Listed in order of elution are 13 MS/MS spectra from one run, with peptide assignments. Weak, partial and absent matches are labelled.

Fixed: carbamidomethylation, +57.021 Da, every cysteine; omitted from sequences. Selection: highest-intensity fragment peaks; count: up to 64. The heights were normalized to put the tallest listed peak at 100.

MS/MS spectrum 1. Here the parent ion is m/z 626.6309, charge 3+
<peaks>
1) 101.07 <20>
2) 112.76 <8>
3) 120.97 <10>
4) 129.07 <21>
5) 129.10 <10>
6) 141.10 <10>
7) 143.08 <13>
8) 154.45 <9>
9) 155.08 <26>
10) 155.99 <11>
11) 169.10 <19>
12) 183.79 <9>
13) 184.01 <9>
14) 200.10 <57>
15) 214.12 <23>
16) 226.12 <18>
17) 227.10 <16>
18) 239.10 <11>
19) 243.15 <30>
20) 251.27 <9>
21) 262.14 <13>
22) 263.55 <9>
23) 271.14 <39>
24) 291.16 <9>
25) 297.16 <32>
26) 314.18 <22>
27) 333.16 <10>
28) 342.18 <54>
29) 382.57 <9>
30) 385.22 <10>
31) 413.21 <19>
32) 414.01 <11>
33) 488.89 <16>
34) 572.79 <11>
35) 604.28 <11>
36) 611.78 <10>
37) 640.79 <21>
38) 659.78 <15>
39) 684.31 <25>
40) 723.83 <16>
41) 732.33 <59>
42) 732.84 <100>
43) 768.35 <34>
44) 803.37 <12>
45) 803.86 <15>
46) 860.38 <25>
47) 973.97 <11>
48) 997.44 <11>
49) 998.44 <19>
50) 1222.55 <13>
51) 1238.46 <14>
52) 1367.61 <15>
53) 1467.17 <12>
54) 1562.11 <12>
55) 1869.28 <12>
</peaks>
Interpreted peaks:
a_2 101.07
b_2 129.07
y_1-18 129.10
b_3 200.10
internal AAA 214.12
internal PGA 226.12
a_4 243.15
y_2 262.14
b_4 271.14
a_5 314.18
b_5 342.18
a_6 385.22
b_6 413.21
y_15(2+) 611.78
y_18-17(2+) 723.83
y_18(2+) 732.33
y_18(2+)+i 732.84
y_10 803.37
y_11 860.38
y_12 997.44
y_12+i 998.44
y_15 1222.55
Candidate: GAAAAAPSGPGAHGGGGGGGAQDK with an M+2 precursor (confidence 0.90)
Calculated mass: 1874.8619 Da
Protein match: BTB domain-containing protein (A0A8D1VZF1)

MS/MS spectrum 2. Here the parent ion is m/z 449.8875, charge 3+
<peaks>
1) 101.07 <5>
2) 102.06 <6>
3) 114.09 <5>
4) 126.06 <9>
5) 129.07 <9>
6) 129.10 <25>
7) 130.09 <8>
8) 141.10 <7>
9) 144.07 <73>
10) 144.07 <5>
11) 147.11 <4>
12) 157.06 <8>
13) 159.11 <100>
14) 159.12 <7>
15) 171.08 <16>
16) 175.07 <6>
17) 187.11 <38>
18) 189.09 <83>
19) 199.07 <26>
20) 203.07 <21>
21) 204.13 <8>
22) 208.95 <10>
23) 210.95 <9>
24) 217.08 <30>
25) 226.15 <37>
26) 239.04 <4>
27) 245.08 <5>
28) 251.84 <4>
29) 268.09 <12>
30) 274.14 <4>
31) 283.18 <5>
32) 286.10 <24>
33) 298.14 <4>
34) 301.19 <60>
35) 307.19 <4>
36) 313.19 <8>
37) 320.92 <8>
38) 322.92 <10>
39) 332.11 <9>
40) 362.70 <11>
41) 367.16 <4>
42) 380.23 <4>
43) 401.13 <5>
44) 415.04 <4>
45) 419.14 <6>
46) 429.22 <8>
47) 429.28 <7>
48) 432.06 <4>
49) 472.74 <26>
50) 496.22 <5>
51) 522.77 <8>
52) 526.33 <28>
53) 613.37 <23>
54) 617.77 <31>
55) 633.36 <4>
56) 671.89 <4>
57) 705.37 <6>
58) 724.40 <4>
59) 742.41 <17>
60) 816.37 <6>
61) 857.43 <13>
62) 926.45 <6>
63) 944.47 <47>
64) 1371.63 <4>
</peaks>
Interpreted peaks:
immonium E 102.06
y_1-18 129.10
y_1-17 130.09
y_1 147.11
internal SD-28 175.07
y_2-17 187.11
a_2 189.09
b_2-18 199.07
internal SD 203.07
y_2 204.13
b_2 217.08
internal PK 226.15
internal DE 245.08
internal SVS 274.14
y_3-18 283.18
b_3-18 286.10
y_3 301.19
y_6(2+) 307.19
internal SPK 313.19
internal SDE 332.11
y_7-18(2+) 362.70
internal PKPG 380.23
internal SDES 419.14
y_8(2+) 429.22
y_4 429.28
y_9(2+) 472.74
y_5 526.33
y_6 613.37
y_7-18 724.40
y_7 742.41
y_8 857.43
y_9-18 926.45
y_9 944.47
Candidate: DTSVSDESPKPGK with an M+1 precursor (confidence 0.99)
Calculated mass: 1345.6361 Da

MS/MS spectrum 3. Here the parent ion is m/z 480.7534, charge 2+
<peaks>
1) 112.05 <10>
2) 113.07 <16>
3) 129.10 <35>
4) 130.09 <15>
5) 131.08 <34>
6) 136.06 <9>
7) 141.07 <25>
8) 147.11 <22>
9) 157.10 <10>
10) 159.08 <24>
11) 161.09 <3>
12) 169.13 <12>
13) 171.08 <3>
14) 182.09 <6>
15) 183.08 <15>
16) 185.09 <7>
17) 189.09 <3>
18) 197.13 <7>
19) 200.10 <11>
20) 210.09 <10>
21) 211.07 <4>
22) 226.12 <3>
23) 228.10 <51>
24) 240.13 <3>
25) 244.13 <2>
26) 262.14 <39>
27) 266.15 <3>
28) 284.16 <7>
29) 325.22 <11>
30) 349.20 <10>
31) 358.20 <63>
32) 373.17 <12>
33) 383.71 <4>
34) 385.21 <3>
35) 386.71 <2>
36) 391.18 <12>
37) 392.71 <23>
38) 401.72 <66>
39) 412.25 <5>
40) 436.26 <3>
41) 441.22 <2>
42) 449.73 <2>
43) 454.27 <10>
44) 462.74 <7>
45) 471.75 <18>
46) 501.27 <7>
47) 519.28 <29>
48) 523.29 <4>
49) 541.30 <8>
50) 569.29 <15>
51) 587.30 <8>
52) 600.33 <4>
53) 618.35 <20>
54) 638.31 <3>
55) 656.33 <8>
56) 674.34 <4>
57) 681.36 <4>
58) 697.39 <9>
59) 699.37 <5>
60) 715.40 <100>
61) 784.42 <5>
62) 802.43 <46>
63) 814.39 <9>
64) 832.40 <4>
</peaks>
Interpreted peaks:
y_1-18 129.10
y_1-17 130.09
a_2 131.08
b_2-18 141.07
y_1 147.11
internal SP-28 157.10
b_2 159.08
internal TS-28 161.09
internal PV-28 169.13
internal TS-18 171.08
internal SP 185.09
internal TS 189.09
internal PV 197.13
b_3-18 228.10
y_2-18 244.13
y_2 262.14
internal SPV-18 266.15
internal SPV 284.16
internal PVK 325.22
y_6-18(2+) 349.20
y_6(2+) 358.20
y_3-18 373.17
internal TSPV 385.21
y_3 391.18
y_7-18(2+) 392.71
y_7(2+) 401.72
internal SPVK 412.25
internal PVKE 454.27
prec-18(2+) 471.75
y_4-18 501.27
y_4 519.28
internal PVKED 569.29
y_5-18 600.33
y_5 618.35
b_7-18 681.36
y_6-18 697.39
b_7 699.37
y_6 715.40
y_7-18 784.42
y_7 802.43
b_8 814.39
Candidate: GTSPVKEDK (confidence 0.99)
Calculated mass: 959.4924 Da
Precursor mass error: -0.1 ppm
Cleavage: one end was not made by the enzyme

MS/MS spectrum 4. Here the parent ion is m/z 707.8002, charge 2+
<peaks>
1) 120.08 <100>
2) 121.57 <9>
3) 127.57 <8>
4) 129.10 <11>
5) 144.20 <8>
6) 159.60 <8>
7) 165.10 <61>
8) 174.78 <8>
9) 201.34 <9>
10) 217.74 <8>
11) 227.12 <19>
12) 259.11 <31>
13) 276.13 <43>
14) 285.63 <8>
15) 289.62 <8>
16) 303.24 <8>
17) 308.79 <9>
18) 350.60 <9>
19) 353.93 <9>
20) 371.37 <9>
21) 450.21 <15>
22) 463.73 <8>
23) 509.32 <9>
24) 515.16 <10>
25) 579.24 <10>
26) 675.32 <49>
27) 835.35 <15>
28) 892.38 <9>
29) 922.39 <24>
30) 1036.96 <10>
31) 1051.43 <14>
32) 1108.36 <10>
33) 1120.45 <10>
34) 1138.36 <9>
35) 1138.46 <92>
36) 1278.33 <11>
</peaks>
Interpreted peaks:
immonium F 120.08
b_2-17 259.11
b_2 276.13
y_4 450.21
b_5 579.24
y_7 675.32
y_8 835.35
y_9 922.39
y_10 1051.43
y_11-18 1120.45
y_11 1138.46
Candidate: FQSESCPGAGMSR with an M+1 precursor (confidence 0.99)
Calculated mass: 1412.5813 Da

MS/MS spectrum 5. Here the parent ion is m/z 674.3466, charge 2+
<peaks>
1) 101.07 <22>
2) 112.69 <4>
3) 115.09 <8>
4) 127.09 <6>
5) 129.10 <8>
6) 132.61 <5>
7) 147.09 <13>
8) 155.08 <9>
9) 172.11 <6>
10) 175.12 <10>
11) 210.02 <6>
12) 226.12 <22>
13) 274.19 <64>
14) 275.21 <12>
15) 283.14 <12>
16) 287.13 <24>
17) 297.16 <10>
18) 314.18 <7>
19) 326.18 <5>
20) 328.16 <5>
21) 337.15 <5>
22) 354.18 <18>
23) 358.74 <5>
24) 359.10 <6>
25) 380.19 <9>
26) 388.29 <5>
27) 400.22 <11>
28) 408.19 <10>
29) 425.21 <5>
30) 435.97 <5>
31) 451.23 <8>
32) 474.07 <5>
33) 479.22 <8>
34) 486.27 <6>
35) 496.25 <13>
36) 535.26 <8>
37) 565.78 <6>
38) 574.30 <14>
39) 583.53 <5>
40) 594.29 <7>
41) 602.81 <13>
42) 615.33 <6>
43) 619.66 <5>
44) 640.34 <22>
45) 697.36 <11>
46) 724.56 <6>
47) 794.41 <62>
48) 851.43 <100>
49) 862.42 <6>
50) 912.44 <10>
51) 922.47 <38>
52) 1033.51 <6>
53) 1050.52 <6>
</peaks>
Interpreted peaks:
immonium Q 101.07
a_2 115.09
internal GP-28 127.09
internal GP 155.08
a_3 172.11
y_1 175.12
internal PQ 226.12
y_2 274.19
internal GPQ 283.14
b_4 297.16
internal AGPQ 354.18
b_5-17 408.19
b_5 425.21
internal PQAGP 451.23
b_6-17 479.22
y_4 486.27
b_6 496.25
b_7-18 535.26
y_12-17(2+) 565.78
y_12(2+) 574.30
y_13-17(2+) 594.29
y_13(2+) 602.81
y_6 640.34
y_7 697.36
y_8 794.41
y_9 851.43
y_10 922.47
y_11-17 1033.51
y_11 1050.52
Candidate: AAGPQAGPGPGPDVR with an M+1 precursor (confidence 0.99)
Calculated mass: 1345.6739 Da

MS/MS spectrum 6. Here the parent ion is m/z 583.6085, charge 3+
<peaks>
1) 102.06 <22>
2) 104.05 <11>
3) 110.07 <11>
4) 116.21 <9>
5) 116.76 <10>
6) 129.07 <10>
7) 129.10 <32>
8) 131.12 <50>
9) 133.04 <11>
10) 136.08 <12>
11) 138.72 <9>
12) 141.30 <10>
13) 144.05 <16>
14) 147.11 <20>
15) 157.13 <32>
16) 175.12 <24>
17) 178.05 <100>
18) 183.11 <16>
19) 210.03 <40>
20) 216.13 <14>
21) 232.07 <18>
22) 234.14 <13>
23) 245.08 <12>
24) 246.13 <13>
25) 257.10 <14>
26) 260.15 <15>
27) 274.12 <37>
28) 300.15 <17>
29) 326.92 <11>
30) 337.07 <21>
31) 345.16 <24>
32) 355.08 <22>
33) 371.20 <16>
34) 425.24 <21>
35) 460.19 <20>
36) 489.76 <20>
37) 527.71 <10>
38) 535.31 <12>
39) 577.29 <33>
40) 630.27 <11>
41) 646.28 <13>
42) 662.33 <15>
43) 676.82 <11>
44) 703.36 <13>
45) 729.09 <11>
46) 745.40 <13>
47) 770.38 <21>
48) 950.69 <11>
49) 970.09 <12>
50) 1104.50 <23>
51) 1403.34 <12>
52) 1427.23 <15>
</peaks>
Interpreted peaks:
immonium E 102.06
immonium H 110.07
y_1-18 129.10
immonium C(cam) 133.04
immonium Y 136.08
y_1 147.11
y_2-18 216.13
y_2 234.14
a_2 246.13
b_2 274.12
internal ALD 300.15
b_3 345.16
y_3 371.20
internal CALD 460.19
y_5 662.33
y_9 1104.50
Candidate: LCALDAGQEQQYHSK with an M+1 precursor (confidence 0.99)
Calculated mass: 1746.7995 Da

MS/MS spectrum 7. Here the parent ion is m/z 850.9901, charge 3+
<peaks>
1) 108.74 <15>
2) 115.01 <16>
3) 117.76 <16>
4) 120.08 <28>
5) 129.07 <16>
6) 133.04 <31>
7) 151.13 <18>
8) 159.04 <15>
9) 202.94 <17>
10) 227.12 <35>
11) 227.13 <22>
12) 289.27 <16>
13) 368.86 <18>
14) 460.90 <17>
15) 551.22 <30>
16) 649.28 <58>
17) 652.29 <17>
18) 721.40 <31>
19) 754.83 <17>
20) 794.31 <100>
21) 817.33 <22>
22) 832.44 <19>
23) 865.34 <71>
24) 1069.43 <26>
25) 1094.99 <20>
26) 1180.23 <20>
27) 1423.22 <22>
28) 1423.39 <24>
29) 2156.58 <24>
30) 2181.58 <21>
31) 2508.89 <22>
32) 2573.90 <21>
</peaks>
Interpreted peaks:
immonium F 120.08
immonium C(cam) 133.04
y_4 551.22
y_7 794.31
b_7 817.33
y_8 865.34
y_10 1069.43
Candidate: GRCEEGQCVCDEGFAGADCSER with an M+2 precursor (confidence 0.60)

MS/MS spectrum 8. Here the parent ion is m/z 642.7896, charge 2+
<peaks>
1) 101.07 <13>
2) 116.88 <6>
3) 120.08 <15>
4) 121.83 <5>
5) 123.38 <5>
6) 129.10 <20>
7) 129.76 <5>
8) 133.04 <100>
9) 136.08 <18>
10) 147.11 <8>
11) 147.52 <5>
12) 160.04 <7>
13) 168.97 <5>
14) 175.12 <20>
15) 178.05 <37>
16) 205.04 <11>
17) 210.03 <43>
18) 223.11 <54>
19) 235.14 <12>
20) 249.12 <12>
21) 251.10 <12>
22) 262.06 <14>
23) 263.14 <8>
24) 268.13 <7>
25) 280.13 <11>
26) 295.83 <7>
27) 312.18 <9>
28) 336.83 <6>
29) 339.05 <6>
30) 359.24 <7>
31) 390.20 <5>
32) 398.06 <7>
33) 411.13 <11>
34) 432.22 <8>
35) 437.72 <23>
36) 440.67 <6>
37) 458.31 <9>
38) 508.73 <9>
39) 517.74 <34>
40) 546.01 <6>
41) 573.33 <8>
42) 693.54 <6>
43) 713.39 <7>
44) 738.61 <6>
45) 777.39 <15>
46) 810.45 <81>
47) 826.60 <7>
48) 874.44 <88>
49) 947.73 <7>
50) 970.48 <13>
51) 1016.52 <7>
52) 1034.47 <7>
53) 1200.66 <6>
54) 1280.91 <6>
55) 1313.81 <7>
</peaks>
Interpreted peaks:
immonium C(cam) 133.04
immonium Y 136.08
y_1 175.12
a_2 223.11
b_2 251.10
y_3 359.24
b_3 411.13
y_8(2+) 437.72
y_4 458.31
y_9-18(2+) 508.73
y_9(2+) 517.74
y_5 573.33
y_7-64 713.39
y_7 777.39
y_8-64 810.45
y_8 874.44
y_9-64 970.48
y_9 1034.47
Candidate: SYCPGM(+15.99)DVALR (confidence 0.98)
Calculated mass: 1283.5638 Da
Precursor mass error: +0.6 ppm
Cleavage: one end was not made by the enzyme

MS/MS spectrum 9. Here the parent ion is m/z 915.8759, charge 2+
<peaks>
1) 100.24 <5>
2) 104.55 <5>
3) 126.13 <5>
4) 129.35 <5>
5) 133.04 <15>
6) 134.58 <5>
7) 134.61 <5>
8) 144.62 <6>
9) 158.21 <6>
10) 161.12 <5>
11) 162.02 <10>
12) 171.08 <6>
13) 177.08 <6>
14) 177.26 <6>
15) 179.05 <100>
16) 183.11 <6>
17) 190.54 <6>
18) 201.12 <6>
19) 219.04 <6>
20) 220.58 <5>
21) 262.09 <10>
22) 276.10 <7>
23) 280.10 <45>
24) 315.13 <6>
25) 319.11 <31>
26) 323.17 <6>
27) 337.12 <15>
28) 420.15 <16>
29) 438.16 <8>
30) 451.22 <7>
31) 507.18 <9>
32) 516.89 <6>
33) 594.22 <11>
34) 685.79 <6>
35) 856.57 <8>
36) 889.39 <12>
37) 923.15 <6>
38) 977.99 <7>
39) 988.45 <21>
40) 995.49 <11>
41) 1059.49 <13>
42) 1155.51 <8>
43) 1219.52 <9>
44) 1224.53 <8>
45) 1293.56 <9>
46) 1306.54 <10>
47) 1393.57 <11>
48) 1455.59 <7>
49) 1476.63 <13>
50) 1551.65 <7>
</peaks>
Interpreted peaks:
immonium C(cam) 133.04
y_1 179.05
b_2-18 183.11
b_2 201.12
y_2-18 262.09
y_2 280.10
y_3-18 319.11
y_3 337.12
y_4-18 420.15
y_4 438.16
y_5-18 507.18
y_6-18 594.22
b_8 889.39
b_9 988.45
b_10-64 995.49
b_10 1059.49
b_11 1219.52
b_14-18 1476.63
b_15 1551.65
Candidate: LSEAGFHM(+15.99)VACSSTGTC (confidence 0.95)
Calculated mass: 1829.7383 Da
Precursor mass error: -0.6 ppm
Cleavage: one end was not made by the enzyme

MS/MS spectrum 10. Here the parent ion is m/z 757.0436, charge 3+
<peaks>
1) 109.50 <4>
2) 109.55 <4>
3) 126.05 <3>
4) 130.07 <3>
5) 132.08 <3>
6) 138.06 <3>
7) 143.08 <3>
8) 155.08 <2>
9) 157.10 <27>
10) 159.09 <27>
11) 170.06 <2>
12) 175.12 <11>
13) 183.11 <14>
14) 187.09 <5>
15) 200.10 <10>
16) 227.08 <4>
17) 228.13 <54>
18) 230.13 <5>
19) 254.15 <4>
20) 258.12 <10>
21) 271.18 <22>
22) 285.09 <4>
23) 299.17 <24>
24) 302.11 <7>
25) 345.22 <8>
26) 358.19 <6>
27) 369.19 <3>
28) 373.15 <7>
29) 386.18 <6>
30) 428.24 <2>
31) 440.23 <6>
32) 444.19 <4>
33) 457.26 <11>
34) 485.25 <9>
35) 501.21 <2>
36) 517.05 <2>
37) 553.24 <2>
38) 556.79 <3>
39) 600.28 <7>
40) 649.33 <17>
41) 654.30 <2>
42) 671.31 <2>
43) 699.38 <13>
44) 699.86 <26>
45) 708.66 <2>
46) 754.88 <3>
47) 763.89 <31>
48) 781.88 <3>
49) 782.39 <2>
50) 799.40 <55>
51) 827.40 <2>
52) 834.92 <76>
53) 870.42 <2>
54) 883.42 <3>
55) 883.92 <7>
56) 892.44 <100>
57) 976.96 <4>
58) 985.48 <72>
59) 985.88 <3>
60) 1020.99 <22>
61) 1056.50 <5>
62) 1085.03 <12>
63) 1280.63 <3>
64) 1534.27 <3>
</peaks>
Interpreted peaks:
internal AA 143.08
b_2 157.10
immonium W 159.09
y_1 175.12
internal AQ 200.10
b_3 228.13
internal AW-28 230.13
internal AW 258.12
a_4 271.18
b_4 299.17
internal WD 302.11
y_3 345.22
internal AWD 373.15
internal GAAW 386.18
y_8(2+) 428.24
internal AAWD 444.19
a_5 457.26
b_5 485.25
y_10(2+) 556.79
b_6 600.28
y_12(2+) 649.33
b_7 671.31
y_7 699.38
y_13(2+) 699.86
y_14-18(2+) 754.88
y_14(2+) 763.89
y_15(2+) 799.40
y_16(2+) 834.92
y_17-18(2+) 883.42
y_17-17(2+) 883.92
y_17(2+) 892.44
y_18-17(2+) 976.96
y_18(2+) 985.48
y_19(2+) 1020.99
y_20(2+) 1056.50
y_21(2+) 1085.03
y_12-17 1280.63
Candidate: VGAAWDAAQTGQQERPAGEVAR with an M+1 precursor (confidence 0.99)
Calculated mass: 2267.1043 Da

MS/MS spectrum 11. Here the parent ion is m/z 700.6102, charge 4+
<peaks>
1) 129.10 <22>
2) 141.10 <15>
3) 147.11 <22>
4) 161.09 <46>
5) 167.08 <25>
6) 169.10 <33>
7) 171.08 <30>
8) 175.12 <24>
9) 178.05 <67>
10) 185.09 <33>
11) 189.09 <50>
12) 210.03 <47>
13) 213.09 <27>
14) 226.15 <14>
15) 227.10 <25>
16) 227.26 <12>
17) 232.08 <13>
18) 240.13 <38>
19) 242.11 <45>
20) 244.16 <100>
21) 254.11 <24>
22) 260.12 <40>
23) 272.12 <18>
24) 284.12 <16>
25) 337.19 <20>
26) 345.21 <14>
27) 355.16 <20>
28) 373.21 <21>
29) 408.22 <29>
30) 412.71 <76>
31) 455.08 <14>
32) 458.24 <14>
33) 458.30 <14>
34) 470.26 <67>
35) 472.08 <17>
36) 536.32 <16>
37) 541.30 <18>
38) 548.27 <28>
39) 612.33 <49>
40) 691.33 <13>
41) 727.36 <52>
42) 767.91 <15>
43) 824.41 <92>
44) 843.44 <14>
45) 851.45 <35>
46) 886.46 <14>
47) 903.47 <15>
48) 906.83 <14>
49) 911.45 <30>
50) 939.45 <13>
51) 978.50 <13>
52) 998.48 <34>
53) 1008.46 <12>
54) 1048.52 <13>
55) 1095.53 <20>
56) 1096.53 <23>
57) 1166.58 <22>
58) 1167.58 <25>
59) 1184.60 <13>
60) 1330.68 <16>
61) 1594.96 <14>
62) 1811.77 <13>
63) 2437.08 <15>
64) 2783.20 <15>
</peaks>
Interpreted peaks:
y_1-18 129.10
internal PA-28 141.10
y_1 147.11
a_2 161.09
internal PS-18 167.08
internal PA 169.10
b_2-18 171.08
internal PS 185.09
b_2 189.09
internal PD 213.09
y_2-18 226.15
internal PE 227.10
internal APA 240.13
b_3-18 242.11
y_2 244.16
internal PSS-18 254.11
b_3 260.12
internal PSS 272.12
internal PDA 284.12
internal PAPA 337.19
a_4 345.21
internal PDAA 355.16
b_4 373.21
internal PAPAA 408.22
y_8(2+) 412.71
y_4 470.26
y_5 541.30
y_11(2+) 548.27
y_6 612.33
y_7 727.36
y_8 824.41
b_17(2+) 851.45
y_9 911.45
b_9 939.45
b_20-17(2+) 978.50
y_10 998.48
y_11 1095.53
y_11+i 1096.53
b_11 1166.58
b_11+i 1167.58
Candidate: TSALLDNHSNLKPAPAAPSSPDAAPEPK with an M+3 precursor (confidence 0.98)
Calculated mass: 2795.4090 Da
Protein match: Cell cycle exit and neuronal differentiation protein 1 (CEND1, Q29026)

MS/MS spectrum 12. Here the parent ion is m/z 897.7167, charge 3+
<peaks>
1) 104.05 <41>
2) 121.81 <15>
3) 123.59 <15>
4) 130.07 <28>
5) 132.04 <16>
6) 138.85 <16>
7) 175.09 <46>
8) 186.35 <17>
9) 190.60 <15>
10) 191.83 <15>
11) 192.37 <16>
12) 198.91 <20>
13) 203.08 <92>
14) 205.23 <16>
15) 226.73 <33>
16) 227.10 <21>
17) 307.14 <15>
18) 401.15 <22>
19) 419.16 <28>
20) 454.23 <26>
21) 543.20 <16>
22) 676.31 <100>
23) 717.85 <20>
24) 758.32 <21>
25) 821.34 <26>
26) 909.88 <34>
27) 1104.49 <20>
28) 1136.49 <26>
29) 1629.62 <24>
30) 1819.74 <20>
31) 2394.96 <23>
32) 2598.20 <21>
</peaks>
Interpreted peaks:
immonium M 104.05
a_2 175.09
b_2 203.08
internal PE 227.10
y_2 307.14
b_4-18 401.15
b_4 419.16
internal PENI 454.23
y_6 676.31
y_15(2+) 909.88
y_19-64(2+) 1104.49
y_19(2+) 1136.49
Candidate: MATDPENIINEM(+15.99)DVCHQPGNTCK with an M+1 precursor (confidence 0.60)

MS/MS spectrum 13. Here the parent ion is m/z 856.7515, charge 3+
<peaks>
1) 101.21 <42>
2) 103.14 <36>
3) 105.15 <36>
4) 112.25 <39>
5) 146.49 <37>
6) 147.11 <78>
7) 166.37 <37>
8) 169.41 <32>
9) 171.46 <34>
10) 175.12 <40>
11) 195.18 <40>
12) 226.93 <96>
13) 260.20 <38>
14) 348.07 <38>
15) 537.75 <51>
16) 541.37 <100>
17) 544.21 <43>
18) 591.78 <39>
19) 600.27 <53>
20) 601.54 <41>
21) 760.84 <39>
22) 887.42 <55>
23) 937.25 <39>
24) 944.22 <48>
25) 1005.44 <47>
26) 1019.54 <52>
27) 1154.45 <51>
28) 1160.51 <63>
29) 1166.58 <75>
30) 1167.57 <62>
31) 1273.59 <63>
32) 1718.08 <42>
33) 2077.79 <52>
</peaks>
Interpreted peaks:
y_1 147.11
y_2 260.20
y_5 541.37
b_6 600.27
b_9 887.42
y_9 1019.54
b_12 1160.51
y_10 1166.58
b_13 1273.59
Candidate: GRSPSDISSDASLQM(+15.99)NSNYPALLK with an M+1 precursor (confidence 0.90)
Calculated mass: 2566.2333 Da
Protein match: Voltage-dependent calcium channel gamma-5 subunit (A0A4X1STE9)

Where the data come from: Sample species: Sus scrofa domesticus. Native AMPA receptor complexes were purified from pig cerebellar synaptosomes with a GluA4-selective nanobody and analysed by label-free semi-quantitative proteomics to define core subunit and auxiliary subunit (TARP) composition. Triplicate purifications compared digitonin solubilisation, solubilisation with LMNG, and digitonin solubilisation after immunodepletion of GluA2. Conditions of this sample: material: cerebellar synaptosome AMPA receptor complexes; treatment: GluA4 nanobody (Nb74) pull-down. Digestion: trypsin. Instrument = Q Exactive Plus; fragmentation = HCD.